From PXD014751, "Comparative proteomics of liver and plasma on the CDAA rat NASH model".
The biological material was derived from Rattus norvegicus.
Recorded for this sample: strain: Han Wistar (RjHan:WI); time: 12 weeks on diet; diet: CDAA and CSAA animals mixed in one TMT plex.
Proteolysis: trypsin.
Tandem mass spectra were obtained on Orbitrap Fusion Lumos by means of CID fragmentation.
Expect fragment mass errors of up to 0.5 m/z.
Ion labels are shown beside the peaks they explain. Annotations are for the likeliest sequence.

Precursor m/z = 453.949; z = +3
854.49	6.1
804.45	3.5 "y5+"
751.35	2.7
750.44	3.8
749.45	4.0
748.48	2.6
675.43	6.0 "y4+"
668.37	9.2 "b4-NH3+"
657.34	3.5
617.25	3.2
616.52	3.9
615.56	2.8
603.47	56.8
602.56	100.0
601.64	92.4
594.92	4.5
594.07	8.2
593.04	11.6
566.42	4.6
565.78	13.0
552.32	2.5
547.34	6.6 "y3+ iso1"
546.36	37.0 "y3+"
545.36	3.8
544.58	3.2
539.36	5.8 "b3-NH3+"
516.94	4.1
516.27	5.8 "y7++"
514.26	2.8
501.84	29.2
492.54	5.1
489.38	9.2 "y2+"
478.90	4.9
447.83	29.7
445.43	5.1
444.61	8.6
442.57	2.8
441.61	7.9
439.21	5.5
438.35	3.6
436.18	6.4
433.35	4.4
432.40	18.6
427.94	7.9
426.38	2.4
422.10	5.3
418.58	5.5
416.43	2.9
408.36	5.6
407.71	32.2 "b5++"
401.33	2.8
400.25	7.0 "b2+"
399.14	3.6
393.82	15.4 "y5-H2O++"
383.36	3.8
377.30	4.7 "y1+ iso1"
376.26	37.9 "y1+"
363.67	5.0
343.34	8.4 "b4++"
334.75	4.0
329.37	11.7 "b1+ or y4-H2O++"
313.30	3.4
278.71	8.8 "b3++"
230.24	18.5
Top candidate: (+229.16)-VAREEGLK(+229.16)
Reliability: 0.99
Chemical formula: C54[13C]8H108N14[15N]2O17; Share of listed intensity explained: 28%; Backbone bonds with an ion: 7 of 7; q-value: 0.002; Protein: Mitochondrial dicarboxylate carrier (Slc25a10, O89035); Order not shown by the fragments: none